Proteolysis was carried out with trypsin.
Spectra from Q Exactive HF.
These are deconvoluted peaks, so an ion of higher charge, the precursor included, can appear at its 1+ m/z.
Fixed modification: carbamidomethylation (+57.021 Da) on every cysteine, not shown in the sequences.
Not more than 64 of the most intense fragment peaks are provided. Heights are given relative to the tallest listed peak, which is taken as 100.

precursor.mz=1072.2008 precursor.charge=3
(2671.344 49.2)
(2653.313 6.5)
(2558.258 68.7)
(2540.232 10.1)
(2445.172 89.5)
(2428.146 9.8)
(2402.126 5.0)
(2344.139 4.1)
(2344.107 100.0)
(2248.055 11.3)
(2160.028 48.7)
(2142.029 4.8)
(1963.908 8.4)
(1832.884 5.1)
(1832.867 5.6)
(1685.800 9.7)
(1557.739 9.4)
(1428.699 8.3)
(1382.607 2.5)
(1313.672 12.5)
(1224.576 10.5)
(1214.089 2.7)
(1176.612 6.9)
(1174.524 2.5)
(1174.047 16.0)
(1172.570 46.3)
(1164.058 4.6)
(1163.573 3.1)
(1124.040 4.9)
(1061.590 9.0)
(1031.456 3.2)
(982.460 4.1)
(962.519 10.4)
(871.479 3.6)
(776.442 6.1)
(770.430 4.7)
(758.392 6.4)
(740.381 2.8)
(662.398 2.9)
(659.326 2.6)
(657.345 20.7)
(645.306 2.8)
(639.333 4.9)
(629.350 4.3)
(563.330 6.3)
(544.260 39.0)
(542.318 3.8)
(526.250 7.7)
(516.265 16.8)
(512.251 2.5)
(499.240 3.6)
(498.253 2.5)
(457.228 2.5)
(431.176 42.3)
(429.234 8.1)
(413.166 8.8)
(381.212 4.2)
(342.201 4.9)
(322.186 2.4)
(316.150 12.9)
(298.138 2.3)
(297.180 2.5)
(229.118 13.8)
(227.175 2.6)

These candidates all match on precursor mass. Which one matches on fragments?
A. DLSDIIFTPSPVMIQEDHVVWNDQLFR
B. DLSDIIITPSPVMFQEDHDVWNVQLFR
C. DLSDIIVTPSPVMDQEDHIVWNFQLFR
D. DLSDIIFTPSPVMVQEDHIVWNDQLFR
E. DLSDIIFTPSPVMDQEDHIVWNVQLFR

DLSDIIITPSPVMFQEDHDVWNVQLFR (B).

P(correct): 99%
Marked peaks:
y19: 2344.11
y20: 2445.17
y21: 2558.26
y22: 2671.34
y17: 2160.03
y19++: 1172.57
b4: 431.18
b5: 544.26
b6: 657.35
a5: 516.27
b2: 229.12
b3: 316.15
y10: 1313.67
y7: 962.52
y21-H2O: 2540.23
y20-NH3: 2428.15
y13: 1685.80
y12: 1557.74
y8: 1061.59
b4-H2O: 413.17
y15: 1963.91
y11: 1428.70
int LSDI: 429.23
b5-H2O: 526.25
y9: 1176.61
y22-H2O: 2653.31
y4: 563.33
y6: 776.44
y14: 1832.87
y18++: 1124.04
int DII: 342.20
b6-H2O: 639.33
y17-H2O: 2142.03
b7: 770.43
y19-NH3++: 1164.06
a6: 629.35
int PSPV: 381.21
y15++: 982.46
b8: 871.48
y5: 662.40
y20-H2O++: 1214.09
int II: 227.18
int PSPVMF: 659.33
int PSPVM: 512.25
y2: 322.19
b3-H2O: 298.14